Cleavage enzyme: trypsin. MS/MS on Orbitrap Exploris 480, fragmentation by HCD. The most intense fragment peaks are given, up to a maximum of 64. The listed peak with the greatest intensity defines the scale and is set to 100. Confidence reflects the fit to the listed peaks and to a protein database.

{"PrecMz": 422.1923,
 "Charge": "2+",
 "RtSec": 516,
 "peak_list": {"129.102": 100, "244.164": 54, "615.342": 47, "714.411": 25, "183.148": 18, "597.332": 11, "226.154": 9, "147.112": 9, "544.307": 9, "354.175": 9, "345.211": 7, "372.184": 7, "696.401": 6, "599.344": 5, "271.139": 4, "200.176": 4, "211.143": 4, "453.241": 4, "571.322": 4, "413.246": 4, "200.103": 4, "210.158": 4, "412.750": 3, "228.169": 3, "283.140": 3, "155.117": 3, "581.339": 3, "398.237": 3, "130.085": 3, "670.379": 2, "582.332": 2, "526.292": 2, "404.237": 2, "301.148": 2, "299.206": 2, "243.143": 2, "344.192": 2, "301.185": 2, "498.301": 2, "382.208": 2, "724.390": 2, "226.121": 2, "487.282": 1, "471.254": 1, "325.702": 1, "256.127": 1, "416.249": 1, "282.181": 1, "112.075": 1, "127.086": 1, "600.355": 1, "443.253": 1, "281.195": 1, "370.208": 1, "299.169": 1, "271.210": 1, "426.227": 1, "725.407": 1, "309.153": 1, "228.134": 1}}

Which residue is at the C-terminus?
K, that is, lysine.

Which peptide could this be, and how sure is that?
GPTGDDGPK [90%]

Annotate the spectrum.
y1-H2O = 129.102, y2 = 244.164, y2-H2O = 226.154, y1 = 147.112, y1-NH3 = 130.085, y3 = 301.185, b3 = 256.127, a2 = 127.086, a3 = 228.134
Probable co-eluting peptide: KVAGAATPK (2+, m/z 421.76): b2 = 228.169, b3 = 299.206, y3 = 345.211, y4 = 416.249, b6 = 498.301, y6 = 544.307, y7 = 615.342, b8 = 696.401, y8 = 714.411